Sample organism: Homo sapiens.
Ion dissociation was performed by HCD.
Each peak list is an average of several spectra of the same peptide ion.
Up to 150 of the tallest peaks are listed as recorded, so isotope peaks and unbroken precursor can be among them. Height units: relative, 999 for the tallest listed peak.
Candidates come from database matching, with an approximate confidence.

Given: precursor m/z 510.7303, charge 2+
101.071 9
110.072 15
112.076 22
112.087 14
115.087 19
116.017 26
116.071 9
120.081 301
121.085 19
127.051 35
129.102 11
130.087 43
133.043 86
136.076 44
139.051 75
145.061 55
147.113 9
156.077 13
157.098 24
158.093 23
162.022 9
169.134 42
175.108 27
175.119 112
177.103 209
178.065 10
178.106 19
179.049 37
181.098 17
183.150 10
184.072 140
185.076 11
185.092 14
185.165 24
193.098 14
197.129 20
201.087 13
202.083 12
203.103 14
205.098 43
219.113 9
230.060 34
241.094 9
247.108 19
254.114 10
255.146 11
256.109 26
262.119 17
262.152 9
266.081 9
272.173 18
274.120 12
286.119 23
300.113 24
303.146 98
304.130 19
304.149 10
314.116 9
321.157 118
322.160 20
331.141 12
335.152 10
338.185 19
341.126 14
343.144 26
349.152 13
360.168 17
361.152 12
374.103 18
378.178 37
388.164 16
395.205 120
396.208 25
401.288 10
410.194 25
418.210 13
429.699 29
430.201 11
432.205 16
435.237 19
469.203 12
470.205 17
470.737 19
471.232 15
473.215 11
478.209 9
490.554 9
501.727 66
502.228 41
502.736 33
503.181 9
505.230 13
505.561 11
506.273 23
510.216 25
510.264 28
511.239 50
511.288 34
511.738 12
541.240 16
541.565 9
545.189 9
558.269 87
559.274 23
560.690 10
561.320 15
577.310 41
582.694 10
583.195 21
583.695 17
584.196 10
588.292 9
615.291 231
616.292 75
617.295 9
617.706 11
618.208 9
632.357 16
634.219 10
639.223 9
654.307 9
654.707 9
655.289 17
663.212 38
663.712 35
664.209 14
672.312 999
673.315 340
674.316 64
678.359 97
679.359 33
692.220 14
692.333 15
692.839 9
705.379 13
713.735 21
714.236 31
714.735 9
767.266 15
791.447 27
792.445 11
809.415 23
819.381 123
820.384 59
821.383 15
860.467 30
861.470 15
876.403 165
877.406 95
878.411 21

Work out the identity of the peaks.
y1 +R 175.12
y2 +Y 338.19
y3 +G 395.21
y4 +Y 558.27
y5 +G 615.29
y6 +G 672.31
y7 +F 819.38
y7^2 410.19
y8 +G 876.40
b2 +GS 145.06
b3 +G 202.08
b4 +F 349.15
y1-NH3 158.09
y2-NH3 321.16
y3-NH3 378.18
y4-NH3 541.24
y6-NH3 655.29
y9-H2O^2 473.22
b2-H2O 127.05
b3-H2O 184.07
b4-H2O 331.14
b5-H2O 388.16
precursor-H2O^2 501.73
int(GF-CO) 177.10
int(GF) 205.10
int(GFG) 262.12
R-NH3 immonium 112.09
F immonium 120.08
Y immonium 136.08
F immonium iso1 121.09
int(GF-CO) iso1 178.11
b3-H2O iso1 185.08
y2-NH3 iso1 322.16
y3 iso1 396.21
precursor-H2O^2 iso1 502.23
precursor-H2O^2 iso2 502.74
y4 iso1 559.27
y5 iso1 616.29
y5 iso2 617.30
y6 iso1 673.32
y6 iso2 674.32
y7 iso1 820.38
y7 iso2 821.38
y8 iso1 877.41
y8 iso2 878.41

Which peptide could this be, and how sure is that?
GSGFGGYGYR
Probability: 99%